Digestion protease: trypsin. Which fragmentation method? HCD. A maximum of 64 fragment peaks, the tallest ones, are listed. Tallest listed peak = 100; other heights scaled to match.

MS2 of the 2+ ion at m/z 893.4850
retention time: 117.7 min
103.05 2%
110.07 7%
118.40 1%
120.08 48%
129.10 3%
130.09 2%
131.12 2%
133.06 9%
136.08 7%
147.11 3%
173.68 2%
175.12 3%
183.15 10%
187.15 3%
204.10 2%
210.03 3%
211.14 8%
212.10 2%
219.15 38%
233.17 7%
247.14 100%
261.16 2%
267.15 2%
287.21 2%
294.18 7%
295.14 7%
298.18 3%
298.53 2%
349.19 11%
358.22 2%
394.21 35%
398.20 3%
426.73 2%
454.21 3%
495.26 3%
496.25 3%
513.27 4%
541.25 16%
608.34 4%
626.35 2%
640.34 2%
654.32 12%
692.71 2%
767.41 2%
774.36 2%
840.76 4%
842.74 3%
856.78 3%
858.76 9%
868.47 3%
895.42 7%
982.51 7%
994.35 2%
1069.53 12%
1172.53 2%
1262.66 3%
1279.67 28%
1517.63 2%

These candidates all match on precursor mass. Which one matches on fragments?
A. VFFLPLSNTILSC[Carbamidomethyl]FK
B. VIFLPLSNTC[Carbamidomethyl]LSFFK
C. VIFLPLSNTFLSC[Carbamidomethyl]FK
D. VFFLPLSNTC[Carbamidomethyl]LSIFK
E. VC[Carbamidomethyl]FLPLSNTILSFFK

A fits best. Matched b and y ions per candidate: 13 for A, 2 for B, 5 for C, 10 for D and 2 for E.

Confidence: 99%
Assigned peaks: 147.11 y1, 294.18 y2, 454.21 y3, 541.25 y4, 654.32 y5, 767.41 y6, 868.47 y7, 982.51 y8, 1069.53 y9, 1279.67 y11, 640.34 y11++, 247.14 b2, 394.21 b3, 129.10 y1-H2O, 130.09 y1-NH3, 219.15 a2, 183.15 LP-CO internal, 211.14 LP internal, 233.17 FL-CO internal, 261.16 FL internal, 267.15 FF-CO internal, 295.14 FF internal, 298.18 PLS internal, 358.22 FLP internal, 626.35 PLSNTI internal, 120.08 Imm-F